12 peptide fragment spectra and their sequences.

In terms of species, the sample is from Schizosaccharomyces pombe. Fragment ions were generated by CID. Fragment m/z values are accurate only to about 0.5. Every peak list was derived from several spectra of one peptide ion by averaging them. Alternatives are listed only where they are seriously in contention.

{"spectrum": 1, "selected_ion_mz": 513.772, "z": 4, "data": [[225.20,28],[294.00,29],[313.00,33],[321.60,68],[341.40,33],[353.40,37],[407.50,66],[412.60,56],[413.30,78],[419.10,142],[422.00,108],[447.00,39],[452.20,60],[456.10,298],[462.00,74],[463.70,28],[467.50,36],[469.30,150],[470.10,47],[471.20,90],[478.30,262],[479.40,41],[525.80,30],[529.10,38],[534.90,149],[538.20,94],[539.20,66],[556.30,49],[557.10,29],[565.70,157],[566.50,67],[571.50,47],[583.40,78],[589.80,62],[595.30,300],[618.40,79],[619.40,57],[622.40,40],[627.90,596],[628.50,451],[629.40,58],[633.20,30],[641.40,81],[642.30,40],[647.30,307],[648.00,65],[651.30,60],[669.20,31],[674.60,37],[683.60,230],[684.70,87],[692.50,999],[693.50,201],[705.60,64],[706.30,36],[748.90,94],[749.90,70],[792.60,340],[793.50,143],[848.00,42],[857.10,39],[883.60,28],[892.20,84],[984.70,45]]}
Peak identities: 618.40 is y5, 478.30 is y8++ +LHS, 534.90 is y9++ +L, 627.90 is y10++ +W, 419.10 is y10+++, 692.50 is y11++ +E, 748.90 is y12++ +I, 792.60 is y13++ +S, 892.20 is y15++ +AQ, 595.30 is y15+++, 647.30 is y17+++ +GV, 341.40 is b4, 469.30 is b5 +Q, 556.30 is b6 +S, 984.70 is b9 +IEW, 674.60 is b12++ +LLH, 683.60 is y11-H2O++, 456.10 is y11-H2O+++, 538.20 is b6-H2O, 422.00 is y3 or y7++, 470.10 is b5 13C
Top candidate: LGVAQSIEWLLHSPVHEH
Assignment confidence: 0.99
Mods: none; Taxon: Schizosaccharomyces pombe; Residues the ladder does not order: G2-V3, L11-H12, P14-H18

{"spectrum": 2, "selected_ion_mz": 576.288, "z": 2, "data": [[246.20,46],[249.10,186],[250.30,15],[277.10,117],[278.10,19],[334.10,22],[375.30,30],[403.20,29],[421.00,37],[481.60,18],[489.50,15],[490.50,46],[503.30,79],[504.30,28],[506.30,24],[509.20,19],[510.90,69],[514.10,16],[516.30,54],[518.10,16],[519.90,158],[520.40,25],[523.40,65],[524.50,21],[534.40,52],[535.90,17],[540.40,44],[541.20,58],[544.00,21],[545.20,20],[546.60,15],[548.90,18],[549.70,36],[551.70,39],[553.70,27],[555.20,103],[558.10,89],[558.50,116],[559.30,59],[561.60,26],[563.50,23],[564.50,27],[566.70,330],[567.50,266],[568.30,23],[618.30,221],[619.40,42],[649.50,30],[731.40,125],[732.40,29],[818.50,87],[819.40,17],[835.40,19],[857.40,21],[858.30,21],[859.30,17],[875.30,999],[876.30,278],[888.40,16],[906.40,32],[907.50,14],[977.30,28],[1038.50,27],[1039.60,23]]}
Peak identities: 246.20 is y2 +AR, 375.30 is y3 +E, 503.30 is y4 +Q, 618.30 is y5 +D, 731.40 is y6 +L, 818.50 is y7 +S, 875.30 is y8 +G, 1038.50 is y9 +Y, 519.90 is y9++, 277.10 is b2 +IY, 334.10 is b3 +G, 534.40 is b5 +SL, 649.50 is b6 +D, 906.40 is b8 +QE, 857.40 is y8-H2O, 403.20 is b4-H2O, 516.30 is b5-H2O, 888.40 is b8-H2O, 249.10 is a2, 506.30 is a5, 504.30 is y4 13C, 619.40 is y5 13C, 732.40 is y6 13C, 819.40 is y7 13C, 876.30 is y8 13C, 907.50 is b8 13C, 1039.60 is y9 13C
Top candidate: IYGSLDQEAR
Assignment confidence: 0.99
Mods: none; Taxon: Schizosaccharomyces pombe; Residues the ladder does not order: A9-R10

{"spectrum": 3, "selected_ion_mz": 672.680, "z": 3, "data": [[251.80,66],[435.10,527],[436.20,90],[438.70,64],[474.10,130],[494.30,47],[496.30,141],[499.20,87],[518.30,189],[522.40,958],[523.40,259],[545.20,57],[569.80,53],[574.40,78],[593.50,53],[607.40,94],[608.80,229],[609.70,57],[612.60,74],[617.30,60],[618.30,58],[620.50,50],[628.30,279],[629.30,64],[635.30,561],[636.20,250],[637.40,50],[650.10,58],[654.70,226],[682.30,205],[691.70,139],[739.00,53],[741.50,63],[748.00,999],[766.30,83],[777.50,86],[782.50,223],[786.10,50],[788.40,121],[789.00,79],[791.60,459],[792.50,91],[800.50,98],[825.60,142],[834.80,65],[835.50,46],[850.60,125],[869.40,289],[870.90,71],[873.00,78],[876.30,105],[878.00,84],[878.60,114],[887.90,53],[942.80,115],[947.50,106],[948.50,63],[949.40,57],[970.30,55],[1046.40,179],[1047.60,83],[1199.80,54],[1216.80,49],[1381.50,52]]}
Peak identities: 435.10 is y3 +PYR, 522.40 is y4 +S, 635.30 is y5 +I, 869.40 is y7 +SF, 970.30 is y8 +T, 620.50 is y11++ +VAV, 878.60 is y16++, 518.30 is b5, 777.50 is b7 +C(cam)V, 876.30 is b8 +V, 947.50 is b9 +A, 474.10 is b9++, 1046.40 is b10 +V, 574.40 is b11++ +T, 1381.50 is b13 +SF, 691.70 is b13++, 748.00 is b14++ +I, 791.60 is b15++ +S, 617.30 is y5-H2O, 608.80 is b12-H2O++, 682.30 is b13-H2O++, 739.00 is b14-H2O++, 782.50 is y6 or b15-H2O++, 436.20 is y3 13C, 523.40 is y4 13C, 636.20 is y5 13C, 948.50 is b9 13C, 1047.60 is b10 13C
Top candidate: LFADAC(cam)VVAVTSFISPYR
Assignment confidence: 0.99
Mods: carbamidomethylation on C6; Taxon: Schizosaccharomyces pombe; Residues the ladder does not order: L1-F2, A3-A5, C6-V7, S12-F13, P16-R18

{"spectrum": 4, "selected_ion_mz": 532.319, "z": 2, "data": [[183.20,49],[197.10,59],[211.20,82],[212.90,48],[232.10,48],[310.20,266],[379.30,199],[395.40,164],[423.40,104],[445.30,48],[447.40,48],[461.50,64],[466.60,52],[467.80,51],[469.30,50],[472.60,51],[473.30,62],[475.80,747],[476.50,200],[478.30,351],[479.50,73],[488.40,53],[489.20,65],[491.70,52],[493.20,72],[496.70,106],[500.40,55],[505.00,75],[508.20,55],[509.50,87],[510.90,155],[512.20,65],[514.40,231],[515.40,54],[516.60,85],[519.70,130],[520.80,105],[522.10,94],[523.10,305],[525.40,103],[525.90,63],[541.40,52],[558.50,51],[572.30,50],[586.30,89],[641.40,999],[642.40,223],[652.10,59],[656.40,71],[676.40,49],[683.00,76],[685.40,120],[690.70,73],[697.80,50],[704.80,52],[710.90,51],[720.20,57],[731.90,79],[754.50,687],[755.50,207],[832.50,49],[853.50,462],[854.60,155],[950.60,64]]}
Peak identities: 232.10 is y2 +GR, 379.30 is y3 +F, 478.30 is y4 +V, 641.40 is y5 +Y, 754.50 is y6 +L, 853.50 is y7 +V, 950.60 is y8 +P, 475.80 is y8++, 211.20 is b2 +LP, 310.20 is b3 +V, 423.40 is b4 +L, 586.30 is b5 +Y, 685.40 is b6 +V, 832.50 is b7 +F, 183.20 is a2, 523.10 is precursor-H2O++, 642.40 is y5 13C, 755.50 is y6 13C, 854.60 is y7 13C
Top candidate: LPVLYVFGR
Assignment confidence: 0.99
Mods: none; Taxon: Schizosaccharomyces pombe; Residues the ladder does not order: G8-R9

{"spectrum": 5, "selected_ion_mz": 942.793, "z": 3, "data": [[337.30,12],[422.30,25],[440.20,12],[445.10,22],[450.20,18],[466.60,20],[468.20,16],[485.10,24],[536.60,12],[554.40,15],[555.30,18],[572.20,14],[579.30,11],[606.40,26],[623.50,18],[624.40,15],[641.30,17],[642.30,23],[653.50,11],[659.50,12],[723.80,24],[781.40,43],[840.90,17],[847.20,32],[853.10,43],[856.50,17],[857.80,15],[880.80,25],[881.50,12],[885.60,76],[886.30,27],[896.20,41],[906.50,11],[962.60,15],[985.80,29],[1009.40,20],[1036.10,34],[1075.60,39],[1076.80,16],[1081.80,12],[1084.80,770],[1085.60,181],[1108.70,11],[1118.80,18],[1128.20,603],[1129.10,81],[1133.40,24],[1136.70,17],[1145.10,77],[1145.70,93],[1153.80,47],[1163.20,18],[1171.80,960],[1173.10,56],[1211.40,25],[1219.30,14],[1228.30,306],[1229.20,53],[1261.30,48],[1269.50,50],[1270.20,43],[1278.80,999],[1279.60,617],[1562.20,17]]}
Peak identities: 422.30 is y3 +FKK, 781.40 is y6 +EET, 885.60 is y18++, 985.80 is y20++ +AE, 1036.10 is y21++ +T, 1084.80 is y22++ +P, 1128.20 is y23++ +S, 1171.80 is y24++ +S, 1228.30 is y25++ +L, 1278.80 is y26++ +T, 485.10 is b5, 1075.60 is y22-H2O++, 642.30 is b7-NH3
Top candidate: NGVTLSSPTAEGGSSSGSAAVIDEETFKK
Assignment confidence: 0.99
Mods: none; Taxon: Schizosaccharomyces pombe; Residues the ladder does not order: N1-V3, A10-E11, G12-D23, E24-T26, F27-K29

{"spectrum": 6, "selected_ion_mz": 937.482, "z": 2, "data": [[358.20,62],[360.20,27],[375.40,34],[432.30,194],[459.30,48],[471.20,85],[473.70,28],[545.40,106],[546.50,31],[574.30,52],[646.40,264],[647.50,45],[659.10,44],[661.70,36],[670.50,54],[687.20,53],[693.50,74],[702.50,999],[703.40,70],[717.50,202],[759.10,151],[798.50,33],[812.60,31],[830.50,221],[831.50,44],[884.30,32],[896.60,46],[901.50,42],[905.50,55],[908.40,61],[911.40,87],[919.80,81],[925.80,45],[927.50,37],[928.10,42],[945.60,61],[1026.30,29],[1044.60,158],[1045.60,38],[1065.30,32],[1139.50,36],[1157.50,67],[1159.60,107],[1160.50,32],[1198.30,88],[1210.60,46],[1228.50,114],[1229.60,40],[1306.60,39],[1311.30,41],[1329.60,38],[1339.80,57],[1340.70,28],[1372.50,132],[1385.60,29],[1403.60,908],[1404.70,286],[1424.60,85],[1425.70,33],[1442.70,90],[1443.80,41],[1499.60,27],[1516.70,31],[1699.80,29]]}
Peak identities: 432.30 is y4, 545.40 is y5 +L, 646.40 is y6 +T, 717.50 is y7 +A, 830.50 is y8 +L, 945.60 is y9 +D, 1044.60 is y10 +V, 1159.60 is y11 +D, 1306.60 is y12 +M(ox), 1403.60 is y13 +P, 702.50 is y13++, 759.10 is y14++ +L, 471.20 is b4, 1157.50 is b10, 1228.50 is b11 +A, 1329.60 is b12 +T, 1442.70 is b13 +L, 1699.80 is b16 +GSL, 812.60 is y8-H2O, 927.50 is y9-H2O, 911.40 is b8-H2O, 1139.50 is b10-H2O, 1210.60 is b11-H2O, 1424.60 is b13-H2O, 901.50 is a8, 546.50 is y5 13C, 647.50 is y6 13C, 831.50 is y8 13C, 1045.60 is y10 13C, 1160.50 is y11 13C, 1229.60 is b11 13C, 1404.70 is y13 13C, 1443.80 is b13 13C
Top candidate: LDELPM(ox)DVDLATLGSLR
Assignment confidence: 0.99
Mods: oxidation on M6; Taxon: Schizosaccharomyces pombe; Residues the ladder does not order: L1-E3, G14-L16

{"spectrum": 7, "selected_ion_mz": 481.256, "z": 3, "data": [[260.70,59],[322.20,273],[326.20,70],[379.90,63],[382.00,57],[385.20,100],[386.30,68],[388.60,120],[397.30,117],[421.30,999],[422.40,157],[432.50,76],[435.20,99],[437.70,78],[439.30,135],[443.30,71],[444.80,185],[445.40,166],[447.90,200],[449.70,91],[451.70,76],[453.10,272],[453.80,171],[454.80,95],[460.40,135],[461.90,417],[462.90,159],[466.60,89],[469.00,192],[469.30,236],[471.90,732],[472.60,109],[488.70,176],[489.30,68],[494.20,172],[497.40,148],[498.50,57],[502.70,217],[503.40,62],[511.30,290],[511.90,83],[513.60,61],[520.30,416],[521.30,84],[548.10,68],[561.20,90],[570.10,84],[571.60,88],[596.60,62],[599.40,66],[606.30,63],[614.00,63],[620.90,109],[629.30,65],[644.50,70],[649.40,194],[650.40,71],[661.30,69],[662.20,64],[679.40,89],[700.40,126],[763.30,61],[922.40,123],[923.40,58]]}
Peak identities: 322.20 is y2 +FR, 421.30 is y3 +V, 520.30 is y4 +V, 260.70 is y4++, 649.40 is y5 +E, 763.30 is y6 +N, 620.90 is y10++, 679.40 is b6, 397.30 is b7++ +N, 922.40 is b8 +E, 461.90 is b8++, 511.30 is b9++ +V, 435.20 is b4-NH3, 422.40 is y3 13C, 521.30 is y4 13C, 650.40 is y5 13C, 923.40 is b8 13C
Top candidate: SNLHNINEVVFR
Assignment confidence: 0.99
Mods: none; Taxon: Schizosaccharomyces pombe; Residues the ladder does not order: S1-N2, L3-I6, F11-R12

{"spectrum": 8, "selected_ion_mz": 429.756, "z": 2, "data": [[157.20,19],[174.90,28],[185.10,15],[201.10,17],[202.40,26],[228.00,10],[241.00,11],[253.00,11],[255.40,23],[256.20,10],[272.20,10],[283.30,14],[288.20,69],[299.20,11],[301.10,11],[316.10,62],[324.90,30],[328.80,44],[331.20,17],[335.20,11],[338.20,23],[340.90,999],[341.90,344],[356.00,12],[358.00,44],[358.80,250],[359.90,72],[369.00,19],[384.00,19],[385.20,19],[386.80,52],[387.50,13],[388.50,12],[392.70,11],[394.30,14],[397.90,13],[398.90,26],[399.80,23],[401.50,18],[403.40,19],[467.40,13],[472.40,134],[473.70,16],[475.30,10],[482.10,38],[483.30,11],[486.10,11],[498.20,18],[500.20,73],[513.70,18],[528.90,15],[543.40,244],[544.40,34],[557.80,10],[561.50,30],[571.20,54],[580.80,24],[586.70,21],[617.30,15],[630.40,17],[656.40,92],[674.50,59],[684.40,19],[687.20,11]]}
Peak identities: 472.40 is y4, 543.40 is y5 +A, 656.40 is y6 +I, 328.80 is y6++, 316.10 is b3 +SDI, 500.20 is b5 +AL, 571.20 is b6 +A, 482.10 is b5-H2O, 483.30 is b5-H2O 13C, 544.40 is y5 13C
Top candidate: SDIALAIR
Assignment confidence: 0.99
Mods: none; Taxon: Schizosaccharomyces pombe; Residues the ladder does not order: S1-D2, I7-R8

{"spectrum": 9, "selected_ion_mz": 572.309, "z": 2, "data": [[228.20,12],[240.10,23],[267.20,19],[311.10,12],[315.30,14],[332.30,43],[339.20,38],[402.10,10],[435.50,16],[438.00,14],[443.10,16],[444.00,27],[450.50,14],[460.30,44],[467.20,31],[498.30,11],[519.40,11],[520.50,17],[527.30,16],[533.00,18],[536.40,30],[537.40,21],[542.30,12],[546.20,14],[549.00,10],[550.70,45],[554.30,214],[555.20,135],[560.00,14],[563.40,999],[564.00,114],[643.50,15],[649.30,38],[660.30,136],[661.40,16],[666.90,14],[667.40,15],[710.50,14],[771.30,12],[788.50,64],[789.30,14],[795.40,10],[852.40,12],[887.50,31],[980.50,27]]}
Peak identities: 332.30 is y3 +GQK, 460.30 is y4 +Q, 660.30 is y6 +SL, 788.50 is y7 +Q, 887.50 is y8 +V, 240.10 is b2-NH3, 339.20 is b3-NH3, 467.20 is b4-NH3, 554.30 is b5-NH3, 980.50 is b9-NH3, 563.40 is precursor-H2O++, 661.40 is y6 13C
Top candidate: QQVQSLQGQK
Assignment confidence: 0.99
Mods: none; Taxon: Schizosaccharomyces pombe; Residues the ladder does not order: S5-L6, G8-K10

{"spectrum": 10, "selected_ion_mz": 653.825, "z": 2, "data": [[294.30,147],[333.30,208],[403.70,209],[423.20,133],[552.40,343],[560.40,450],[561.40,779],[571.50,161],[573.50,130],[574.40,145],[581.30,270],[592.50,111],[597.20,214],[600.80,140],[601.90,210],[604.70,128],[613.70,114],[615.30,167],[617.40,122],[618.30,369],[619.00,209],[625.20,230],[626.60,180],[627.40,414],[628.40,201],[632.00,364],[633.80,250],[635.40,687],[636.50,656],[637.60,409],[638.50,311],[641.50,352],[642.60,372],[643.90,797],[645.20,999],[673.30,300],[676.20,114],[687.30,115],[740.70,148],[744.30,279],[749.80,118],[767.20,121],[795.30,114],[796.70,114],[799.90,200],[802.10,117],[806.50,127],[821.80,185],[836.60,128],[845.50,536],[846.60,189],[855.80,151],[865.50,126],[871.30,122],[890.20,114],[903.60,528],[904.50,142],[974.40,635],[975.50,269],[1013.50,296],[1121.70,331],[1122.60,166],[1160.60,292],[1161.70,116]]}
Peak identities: 294.30 is y2 +FK, 423.20 is y3 +E, 560.40 is y4 +H, 673.30 is y5 +L, 744.30 is y6 +A, 845.50 is y7 +T, 974.40 is y8 +E, 1121.70 is y9 +F, 561.40 is y9++, 333.30 is b3 +NAF, 1013.50 is b9, 1160.60 is b10 +F, 645.20 is precursor-H2O++, 846.60 is y7 13C, 975.50 is y8 13C, 1122.60 is y9 13C, 1161.70 is b10 13C
Top candidate: NAFETALHEFK
Assignment confidence: 0.99
Mods: none; Taxon: Schizosaccharomyces pombe; Residues the ladder does not order: N1-A2

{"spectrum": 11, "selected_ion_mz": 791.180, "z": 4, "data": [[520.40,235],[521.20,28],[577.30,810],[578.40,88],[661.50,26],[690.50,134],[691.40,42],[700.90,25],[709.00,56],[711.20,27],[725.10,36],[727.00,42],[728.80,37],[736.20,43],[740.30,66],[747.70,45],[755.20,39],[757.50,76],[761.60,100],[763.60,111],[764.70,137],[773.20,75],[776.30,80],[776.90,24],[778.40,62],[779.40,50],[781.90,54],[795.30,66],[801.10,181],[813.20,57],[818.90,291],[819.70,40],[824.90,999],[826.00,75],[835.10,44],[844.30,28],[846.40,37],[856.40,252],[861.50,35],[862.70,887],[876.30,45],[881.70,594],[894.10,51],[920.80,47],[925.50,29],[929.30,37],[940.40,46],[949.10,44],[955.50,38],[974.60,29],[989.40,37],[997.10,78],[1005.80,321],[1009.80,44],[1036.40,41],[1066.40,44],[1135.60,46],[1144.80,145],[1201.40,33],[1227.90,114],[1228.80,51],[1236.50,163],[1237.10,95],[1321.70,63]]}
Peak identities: 520.40 is y4, 577.30 is y5 +G, 690.50 is y6 +L, 761.60 is y7 +A, 764.70 is b7, 835.10 is b15++, 920.80 is b17++ +NG, 949.10 is b18++ +G, 1005.80 is b19++ +L, 1144.80 is b21++ +YD, 1201.40 is b22++ +L, 1236.50 is b23++ +A, 1227.90 is b23-H2O++, 578.40 is y5 13C, 691.40 is y6 13C
Top candidate: QIVNPVLLDNLNHPTNGGLYDLALGPYLK
Assignment confidence: 0.90
Mods: none; Taxon: Schizosaccharomyces pombe; Residues the ladder does not order: Q1-L7, L8-T15, N16-G17, Y20-D21, P26-K29

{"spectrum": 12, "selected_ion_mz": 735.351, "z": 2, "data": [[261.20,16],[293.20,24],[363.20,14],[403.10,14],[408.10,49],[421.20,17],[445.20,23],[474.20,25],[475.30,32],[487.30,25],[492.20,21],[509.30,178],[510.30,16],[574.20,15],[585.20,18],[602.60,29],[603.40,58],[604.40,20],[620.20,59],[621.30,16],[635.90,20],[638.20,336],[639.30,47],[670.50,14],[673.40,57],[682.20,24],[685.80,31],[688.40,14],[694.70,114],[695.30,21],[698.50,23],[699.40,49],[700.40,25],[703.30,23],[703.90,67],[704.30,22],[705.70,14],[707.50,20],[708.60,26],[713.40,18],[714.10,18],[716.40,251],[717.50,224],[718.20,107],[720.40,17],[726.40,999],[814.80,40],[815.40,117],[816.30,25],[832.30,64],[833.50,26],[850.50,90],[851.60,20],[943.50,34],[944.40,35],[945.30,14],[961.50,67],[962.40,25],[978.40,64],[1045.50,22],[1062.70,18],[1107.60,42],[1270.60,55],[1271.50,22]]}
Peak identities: 261.20 is y2 +NK, 408.10 is y3 +M(ox), 509.30 is y4 +T, 638.20 is y5 +E, 850.50 is y7 +LV, 978.40 is y8 +Q, 1107.60 is y9 +E, 1270.60 is y10 +Y, 635.90 is y10++, 474.20 is b4-H2O, 475.30 is b4-NH3, 603.40 is b5-NH3, 716.40 is b6-NH3, 815.40 is b7-NH3, 943.50 is b8-H2O, 944.40 is b8-NH3, 1045.50 is b9-NH3, 726.40 is precursor-H2O++, 510.30 is y4 13C, 604.40 is b5-NH3 13C, 639.30 is y5 13C, 816.30 is b7-NH3 13C, 851.60 is y7 13C, 945.30 is b8-NH3 13C, 1271.50 is y10 13C
Top candidate: QAYEQLVETM(ox)NK
Assignment confidence: 0.99
Mods: oxidation on M10; Taxon: Schizosaccharomyces pombe; Residues the ladder does not order: Q1-A2, L6-V7, N11-K12